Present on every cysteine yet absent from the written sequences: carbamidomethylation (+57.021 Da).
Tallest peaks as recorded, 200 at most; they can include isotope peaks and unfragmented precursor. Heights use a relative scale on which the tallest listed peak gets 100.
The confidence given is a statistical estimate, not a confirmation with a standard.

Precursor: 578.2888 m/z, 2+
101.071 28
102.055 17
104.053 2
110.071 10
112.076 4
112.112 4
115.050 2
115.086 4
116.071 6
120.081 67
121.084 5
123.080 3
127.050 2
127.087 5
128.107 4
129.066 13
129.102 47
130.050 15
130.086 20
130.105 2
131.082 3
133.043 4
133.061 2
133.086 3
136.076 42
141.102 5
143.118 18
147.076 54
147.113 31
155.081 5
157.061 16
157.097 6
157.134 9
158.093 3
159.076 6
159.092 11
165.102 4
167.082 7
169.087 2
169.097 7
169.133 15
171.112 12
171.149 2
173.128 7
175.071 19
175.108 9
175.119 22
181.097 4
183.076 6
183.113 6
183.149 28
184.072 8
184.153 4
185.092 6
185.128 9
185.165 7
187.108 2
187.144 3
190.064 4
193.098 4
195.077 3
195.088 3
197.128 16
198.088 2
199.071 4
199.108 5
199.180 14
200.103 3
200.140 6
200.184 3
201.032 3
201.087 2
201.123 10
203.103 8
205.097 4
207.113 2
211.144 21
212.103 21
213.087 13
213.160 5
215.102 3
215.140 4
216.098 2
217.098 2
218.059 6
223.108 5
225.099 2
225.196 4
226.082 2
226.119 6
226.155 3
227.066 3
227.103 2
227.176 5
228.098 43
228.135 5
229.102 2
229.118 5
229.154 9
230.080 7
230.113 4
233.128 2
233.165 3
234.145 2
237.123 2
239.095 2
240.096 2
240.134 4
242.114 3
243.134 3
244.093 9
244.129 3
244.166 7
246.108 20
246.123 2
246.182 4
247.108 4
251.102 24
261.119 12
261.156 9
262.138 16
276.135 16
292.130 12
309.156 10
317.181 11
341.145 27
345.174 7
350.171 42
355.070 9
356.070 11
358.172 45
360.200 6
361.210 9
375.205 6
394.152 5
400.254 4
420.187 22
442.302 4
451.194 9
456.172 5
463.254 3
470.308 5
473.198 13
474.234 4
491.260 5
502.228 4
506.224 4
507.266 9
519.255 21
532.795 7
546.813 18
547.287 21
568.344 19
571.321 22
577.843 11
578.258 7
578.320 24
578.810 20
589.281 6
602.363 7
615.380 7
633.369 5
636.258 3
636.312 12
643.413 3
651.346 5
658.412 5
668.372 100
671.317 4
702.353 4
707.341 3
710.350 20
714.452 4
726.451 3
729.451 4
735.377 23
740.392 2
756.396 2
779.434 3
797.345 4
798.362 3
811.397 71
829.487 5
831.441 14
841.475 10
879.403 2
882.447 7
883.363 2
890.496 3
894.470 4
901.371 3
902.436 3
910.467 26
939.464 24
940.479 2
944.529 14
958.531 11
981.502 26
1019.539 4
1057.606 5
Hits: {"SSAVTYWVDK": "high"}
Mods: none
Elemental formula: C53H78N12O17
Monoisotopic mass: 1154.5608 Da
Bonds covered: 8 of 9
Precursor neutral mass: 1154.563 Da
Residues whose order the peaks leave open: none
Annotation: 147.113 is y1; 262.138 is y2; 361.210 is y3; 547.287 is y4; 710.350 is y5; 811.397 is y6; 910.467 is y7; 981.502 is y8; 491.260 is y8 2+; 175.071 is b2; 246.108 is b3; 345.174 is b4; 129.102 is y1-H2O; 130.086 is y1-NH3; 244.129 is y2-H2O; 157.061 is b2-H2O; 228.098 is b3-H2O; 147.076 is a2; 317.181 is a4; 451.194 is TYW internal; 136.076 is imm. Y; 159.092 is imm. W; 130.105 is y1-H2O M+1; 229.102 is b3-H2O M+1

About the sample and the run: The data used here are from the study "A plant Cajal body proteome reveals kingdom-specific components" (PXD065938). The analysed material came from Nicotiana benthamiana. Experimental condition: material: leaf nuclear fractions and isolated Cajal bodies; extract: fluorescence-activated sorted nuclei and particles, crosslink reversed; method: label-free, Orbitrap Exploris 480, top20 HCD; pooled peak list. Proteolysis: trypsin. Fragments with a clear isotope pattern were recalculated as singly charged ions.